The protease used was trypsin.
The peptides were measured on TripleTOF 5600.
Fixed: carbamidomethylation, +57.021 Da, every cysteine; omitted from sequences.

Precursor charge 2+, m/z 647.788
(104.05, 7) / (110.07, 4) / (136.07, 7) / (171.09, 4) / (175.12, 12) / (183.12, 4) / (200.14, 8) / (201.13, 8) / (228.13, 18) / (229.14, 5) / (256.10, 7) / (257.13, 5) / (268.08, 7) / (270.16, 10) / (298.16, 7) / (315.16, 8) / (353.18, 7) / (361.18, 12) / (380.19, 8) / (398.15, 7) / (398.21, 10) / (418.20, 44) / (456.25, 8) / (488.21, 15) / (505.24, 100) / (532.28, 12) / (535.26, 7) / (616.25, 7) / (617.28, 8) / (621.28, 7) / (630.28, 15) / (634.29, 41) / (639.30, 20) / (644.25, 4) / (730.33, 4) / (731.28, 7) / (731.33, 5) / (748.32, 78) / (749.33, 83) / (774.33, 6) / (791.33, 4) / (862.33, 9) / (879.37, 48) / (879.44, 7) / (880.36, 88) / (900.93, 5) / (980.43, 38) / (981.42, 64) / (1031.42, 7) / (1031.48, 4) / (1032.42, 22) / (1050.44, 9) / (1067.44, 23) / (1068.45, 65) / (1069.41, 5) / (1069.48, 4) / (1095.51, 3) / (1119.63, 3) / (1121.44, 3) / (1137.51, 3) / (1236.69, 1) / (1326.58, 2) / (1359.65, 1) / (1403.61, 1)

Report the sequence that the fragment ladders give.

The neutral mass of the precursor (m/z 647.788, 2+) is 1293.561 Da.

y series read C-terminus first; origin at water plus a proton (19.018):
y1 175.12: +156.10 = R
y? 361.18: +186.06 = a gap that may be W, or A + D, or E + G (this step gives no order)
y? 418.20: +57.02 = G
y? 505.24: +87.04 = S
y? 634.29: +129.05 = E
y? 748.32: +114.03 = N
y? 879.37: +131.05 = M
y? 980.43: +101.06 = T
y? 1067.44: +87.01 = S
Beyond the last y ion, up to the whole peptide (MH+): 227.13 = a gap that may be A + R, or L/I + N, or Q + V (this step gives no order)

Together the steps give <gap 227.13>STMNESG<gap 186.06>R, with each open stretch written as its mass.

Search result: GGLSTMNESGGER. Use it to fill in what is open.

GGL accounts for the 227.13 gap (calc. 227.127).
GE accounts for the 186.06 gap (calc. 186.064).
Whole peptide: calculated 1293.562 Da, measured 1293.561.

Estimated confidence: secure, 99%
Assigned peaks:
  104.05 immonium M
  175.12 y1
  228.13 b3
  361.18 y3
  418.20 y4
  488.21 y5-17
  505.24 y5
  634.29 y6
  731.28 y7-17
  748.32 y7
  862.33 y8-17
  879.37 y8
  980.43 y9
  1050.44 y10-17
  1067.44 y10